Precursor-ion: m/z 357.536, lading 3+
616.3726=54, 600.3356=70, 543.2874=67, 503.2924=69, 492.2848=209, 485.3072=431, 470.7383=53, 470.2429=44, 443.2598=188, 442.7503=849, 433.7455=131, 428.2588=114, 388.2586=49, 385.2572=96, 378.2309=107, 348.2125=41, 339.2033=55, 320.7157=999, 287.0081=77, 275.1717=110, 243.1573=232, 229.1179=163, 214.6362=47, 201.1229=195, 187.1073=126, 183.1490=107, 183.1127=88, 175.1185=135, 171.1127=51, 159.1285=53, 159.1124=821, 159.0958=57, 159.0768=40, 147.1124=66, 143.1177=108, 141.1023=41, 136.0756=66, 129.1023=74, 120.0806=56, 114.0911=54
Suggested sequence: SVEDVRPLR - 99%
Modifications: none
Molecular formula: C45H79N15O15
Share of listed intensity explained: 60%
Cleavages seen: 6 of 8
Measured neutral mass: 1069.586 Da
Fragment matches:
159.1124	a2
175.1185	y1
187.1073	b2
201.1229	internal-VE-CO
229.1179	internal-VE
320.7157	y5^2
378.2309	y6^2
385.2572	y3
433.7455	y7-H2O^2
442.7503	y7^2
492.2848	y8^2

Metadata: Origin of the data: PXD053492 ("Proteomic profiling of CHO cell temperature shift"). The sample derives from Cricetulus griseus. The sample: strain: CHO-K1 (monoclonal antibody producing); material: cells; medium: SFM-II; treatment: 37 °C (no shift). The digestion used trypsin. Fragmentation by HCD; spectra measured on Orbitrap Eclipse.